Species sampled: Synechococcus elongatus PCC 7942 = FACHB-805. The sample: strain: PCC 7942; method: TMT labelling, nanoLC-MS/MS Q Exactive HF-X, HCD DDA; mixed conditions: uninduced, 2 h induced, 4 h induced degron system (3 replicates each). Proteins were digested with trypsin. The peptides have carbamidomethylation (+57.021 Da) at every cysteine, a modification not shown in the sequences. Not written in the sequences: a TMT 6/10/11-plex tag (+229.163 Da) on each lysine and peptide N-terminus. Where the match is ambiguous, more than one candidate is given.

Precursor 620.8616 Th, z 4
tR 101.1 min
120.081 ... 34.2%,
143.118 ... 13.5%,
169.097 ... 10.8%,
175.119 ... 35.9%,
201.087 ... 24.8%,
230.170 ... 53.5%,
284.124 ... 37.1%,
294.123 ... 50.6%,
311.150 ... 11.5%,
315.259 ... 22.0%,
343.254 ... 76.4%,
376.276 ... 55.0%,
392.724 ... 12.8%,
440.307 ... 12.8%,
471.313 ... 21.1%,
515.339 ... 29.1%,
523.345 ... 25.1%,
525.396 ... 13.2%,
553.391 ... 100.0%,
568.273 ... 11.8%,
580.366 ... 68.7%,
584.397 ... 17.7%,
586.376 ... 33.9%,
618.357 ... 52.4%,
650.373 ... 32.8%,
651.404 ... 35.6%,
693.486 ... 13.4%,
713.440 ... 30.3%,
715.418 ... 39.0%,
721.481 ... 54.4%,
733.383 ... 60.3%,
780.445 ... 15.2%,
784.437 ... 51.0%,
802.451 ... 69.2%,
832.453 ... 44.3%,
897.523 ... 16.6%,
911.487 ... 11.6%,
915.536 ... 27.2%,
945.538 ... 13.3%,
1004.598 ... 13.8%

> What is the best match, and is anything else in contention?
IPIPAPADLGNLEGLEAGFK, 99%

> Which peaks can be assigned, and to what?
ion	m/z
imm F	120.081
intact tag	230.170
int PAD	284.124
a1	315.259
b1	343.254
y1	376.276
b2	440.307
y2	523.345
a3	525.396
b3	553.391
int PADLGN	568.273
y3	580.366
y4	651.404
a5	693.486
b5	721.481
y5	780.445
b8	1004.598
Probably mixed in: LTAAESLLVNGSISVR (3+, m/z 620.37): y1 175.119, b3 515.339, b4 586.376, y6 618.357, b5 715.418, b6 802.451, b7 915.536